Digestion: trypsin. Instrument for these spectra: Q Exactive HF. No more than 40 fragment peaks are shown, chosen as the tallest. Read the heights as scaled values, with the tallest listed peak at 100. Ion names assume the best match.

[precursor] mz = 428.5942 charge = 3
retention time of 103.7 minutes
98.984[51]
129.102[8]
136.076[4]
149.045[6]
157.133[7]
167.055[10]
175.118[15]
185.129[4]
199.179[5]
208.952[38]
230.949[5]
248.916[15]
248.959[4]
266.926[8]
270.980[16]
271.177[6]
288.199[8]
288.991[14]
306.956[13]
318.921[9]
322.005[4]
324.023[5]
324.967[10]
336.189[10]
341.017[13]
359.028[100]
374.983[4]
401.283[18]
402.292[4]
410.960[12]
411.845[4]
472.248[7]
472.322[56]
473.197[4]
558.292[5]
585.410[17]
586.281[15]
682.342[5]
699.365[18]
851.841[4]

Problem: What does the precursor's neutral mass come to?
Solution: Computed: 1282.761 Da. Method: (m/z − 1.00728) × 3.

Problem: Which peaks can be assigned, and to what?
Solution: 175.118 y1 +R; 288.199 y2 +L; 401.283 y3 +I; 472.322 y4 +A; 585.410 y5 +L; 586.281 b5; 699.365 b6 +I; 271.177 y2-NH3; 682.342 b6-NH3; 473.197 internal-NKDD

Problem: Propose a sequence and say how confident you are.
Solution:
  LNKDDILAILR, 99%

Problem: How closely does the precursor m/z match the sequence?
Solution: The calculated m/z is 428.5942, so the error is -0.1 ppm.

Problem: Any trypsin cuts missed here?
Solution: 1, after K3.